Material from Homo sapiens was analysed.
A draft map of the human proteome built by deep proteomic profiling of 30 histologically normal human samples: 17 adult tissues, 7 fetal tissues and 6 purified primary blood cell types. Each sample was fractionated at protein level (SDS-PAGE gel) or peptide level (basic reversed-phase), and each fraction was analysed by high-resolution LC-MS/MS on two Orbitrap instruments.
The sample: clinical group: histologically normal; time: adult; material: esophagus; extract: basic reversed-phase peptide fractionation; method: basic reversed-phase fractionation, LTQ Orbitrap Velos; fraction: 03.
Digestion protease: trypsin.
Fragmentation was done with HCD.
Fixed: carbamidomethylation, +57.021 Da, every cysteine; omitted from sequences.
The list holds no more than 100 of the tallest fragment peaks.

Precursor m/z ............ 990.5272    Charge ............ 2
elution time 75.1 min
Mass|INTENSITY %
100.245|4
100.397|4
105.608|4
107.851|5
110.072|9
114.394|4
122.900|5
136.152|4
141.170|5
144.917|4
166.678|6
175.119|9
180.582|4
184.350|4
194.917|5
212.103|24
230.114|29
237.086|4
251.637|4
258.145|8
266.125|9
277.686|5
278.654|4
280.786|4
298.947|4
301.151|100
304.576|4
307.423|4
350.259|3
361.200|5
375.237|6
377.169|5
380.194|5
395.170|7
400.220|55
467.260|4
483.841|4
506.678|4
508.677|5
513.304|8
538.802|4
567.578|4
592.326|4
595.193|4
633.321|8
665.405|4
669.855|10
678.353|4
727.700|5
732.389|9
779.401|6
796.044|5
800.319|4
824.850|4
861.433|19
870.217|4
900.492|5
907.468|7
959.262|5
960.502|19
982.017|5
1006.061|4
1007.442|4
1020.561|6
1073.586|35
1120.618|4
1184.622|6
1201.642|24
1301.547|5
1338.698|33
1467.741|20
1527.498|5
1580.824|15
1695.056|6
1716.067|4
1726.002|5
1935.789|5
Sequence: [Carbamyl]-SVAVLEHQLVEVEETVR
Match confidence: 99%
Monoisotopic mass: 1979.0324 Da | From protein: Tripartite motif-containing protein 72 (TRIM72, Q6ZMU5) | Residues: 150-166 | Organism: Homo sapiens | Precursor neutral mass: 1979.040 Da
Fragment assignments: 110.072 immonium H, 175.119 y1, 212.103 b2-H2O, 230.114 b2, 266.125 int(HQ), 301.151 b3, 375.237 y3, 380.194 int(LEH), 395.170 int(EHQ), 400.220 b4, 513.304 b5, 592.326 y10-H2O++, 633.321 y5, 669.855 y11++, 732.389 y6, 779.401 b7, 861.433 y7, 907.468 b8, 960.502 y8, 982.017 precursor-NH3++, 1073.586 y9, 1184.622 y10-NH3, 1201.642 y10, 1338.698 y11, 1467.741 y12, 1580.824 y13